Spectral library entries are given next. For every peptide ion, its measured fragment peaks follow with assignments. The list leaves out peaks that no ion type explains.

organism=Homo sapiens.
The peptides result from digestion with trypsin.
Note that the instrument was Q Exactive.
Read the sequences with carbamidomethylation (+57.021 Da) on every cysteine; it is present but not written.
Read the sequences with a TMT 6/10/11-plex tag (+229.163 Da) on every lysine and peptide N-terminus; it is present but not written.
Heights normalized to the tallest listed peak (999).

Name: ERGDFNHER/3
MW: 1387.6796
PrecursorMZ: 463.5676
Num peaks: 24
110.0712 999 immonium H
112.0869 218 immonium R-NH3
120.0807 352 immonium F
158.0924 142 y1-NH3
175.1189 827 y1
230.1702 250 tag ion
239.1142 52 int HE-CO
258.1603 107 b2 2+
267.1081 72 int HE
304.1609 116 y2
331.2173 92 a1
344.1845 318 b4 2+
359.2118 132 b1
424.1937 53 y3-NH3
441.2197 117 y3
474.7402 205 b6 2+
498.2867 166 b2-NH3
538.2368 101 y4-NH3
555.2637 85 y4
670.3351 271 b4-NH3
687.3610 50 b4
702.3293 156 y5
874.3802 74 y7
948.4747 112 b6
Match confidence: 99%

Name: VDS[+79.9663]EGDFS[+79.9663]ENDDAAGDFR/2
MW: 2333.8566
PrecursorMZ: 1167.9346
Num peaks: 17
112.0863 53 immonium R-NH3
120.0805 198 immonium F
158.0916 99 y1-NH3
175.1184 281 y1
230.1695 794 tag ion
301.2426 215 a1
305.1599 124 y2-NH3
322.1863 999 y2
329.2374 143 b1
444.2640 319 b2
513.2850 132 b3-H3PO4
636.3075 251 y6
642.3301 72 b4-H3PO4
699.3486 30 b5-H3PO4
751.3348 127 y7
814.3755 184 b6-H3PO4
1325.5361 65 y12-H3PO4
Match confidence: 99%

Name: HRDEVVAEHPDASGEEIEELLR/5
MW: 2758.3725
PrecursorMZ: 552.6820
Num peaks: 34
110.0710 999 immonium H
112.0865 63 immonium R-NH3
158.0918 161 y1-NH3
175.1184 739 y1
185.0912 130 int PD-CO
187.0705 99 int DA
213.0862 328 int PD
215.1382 117 int EI-CO
230.1693 218 tag ion
231.0968 63 int EE-CO
241.0811 242 int EE-H2O
243.1326 88 int EI
259.0916 211 int EE
271.1749 156 y2-NH3
284.1238 139 int PDA
288.2018 232 y2
319.6807 102 b3 2+
384.2025 120 b4 2+
401.2856 319 y3
428.1772 103 int PDASG
434.8953 84 b9 3+
483.2710 140 b6 2+
505.5874 292 b11 3+
512.3189 89 y4-H2O
518.7895 138 b7 2+
530.3275 395 y4
583.3101 575 b8 2+
641.3575 245 y5-H2O
651.8383 323 b9 2+
659.3699 702 y5
772.4515 115 y6
1036.5740 57 b7
1137.6168 116 a8
1165.6156 348 b8
Match confidence: 99%

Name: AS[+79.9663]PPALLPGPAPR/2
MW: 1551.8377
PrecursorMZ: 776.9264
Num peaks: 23
175.1185 113 y1
230.1696 999 tag ion
252.1335 55 int PGP
255.1444 119 y2-NH3
266.1491 57 int PPA
272.1710 48 y2
273.2115 206 a1
282.1809 40 int PAL
301.2066 202 b1
323.1702 111 int PGPA
370.2278 554 b2-H3PO4
379.2339 67 int PPAL
467.2805 35 b3-H3PO4
492.3180 54 int PPALL
577.3062 110 y6-NH3
594.3346 132 y6
635.3694 44 b5-H3PO4
707.4185 43 y7
727.9343 140 precursor-H3PO4 2+
748.4554 65 b6-H3PO4
891.5398 43 y9
988.5912 115 y10
1085.6431 464 y11
Match confidence: 99%